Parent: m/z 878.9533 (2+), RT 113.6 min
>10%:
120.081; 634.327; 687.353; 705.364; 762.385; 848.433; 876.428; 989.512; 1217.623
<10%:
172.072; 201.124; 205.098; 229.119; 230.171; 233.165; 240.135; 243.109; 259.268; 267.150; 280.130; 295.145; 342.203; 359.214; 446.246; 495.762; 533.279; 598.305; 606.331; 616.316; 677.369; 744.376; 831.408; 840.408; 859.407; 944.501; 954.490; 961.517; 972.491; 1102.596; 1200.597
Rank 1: (tmt)-ESSTAGNILDLFFGG
Confidence: confident, 99%
Other possibilities: n/a
PTMs: a TMT 6/10/11-plex tag on the N-terminus; Elemental formula: C76[13C]4H122N17[15N]O26; Calculated mass: 1755.8882 Da; Intensity explained: 92%; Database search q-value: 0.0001; Protein: Uncharacterized protein YpzJ (ypzJ, C0H447); Taxon: Bacillus subtilis; Observed mass: 1755.892 Da; Order not shown by the fragments: L11-F12, F13-G15
What each peak is: 120.08 immonium F, 172.07 internal GN, 201.12 internal LD-CO, 205.10 internal FG, 229.12 internal LD, 230.17 intact tag, 243.11 internal AGN, 267.15 internal FF-CO, 280.13 y(3), 295.15 internal FF, 342.20 internal ILD, 359.21 b(1), 446.25 b(2), 533.28 b(3), 606.33 a(4), 616.32 b(4)-H2O, 634.33 b(4), 677.37 a(5), 687.35 b(5)-H2O, 705.36 b(5), 744.38 b(6)-H2O, 762.39 b(6), 848.43 a(7), 859.41 b(7)-NH3, 876.43 b(7), 961.52 a(8), 972.49 b(8)-NH3, 989.51 b(8), 1102.60 b(9), 1200.60 b(10)-NH3, 1217.62 b(10)

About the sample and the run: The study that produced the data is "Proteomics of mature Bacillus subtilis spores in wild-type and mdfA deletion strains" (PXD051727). The sample was obtained from Bacillus subtilis PY79. Sample details: strain: PY79; material: mature spores; extract: high pH reversed-phase peptide fraction; fraction: 5. The digestion used trypsin. Note that the instrument was Orbitrap Fusion.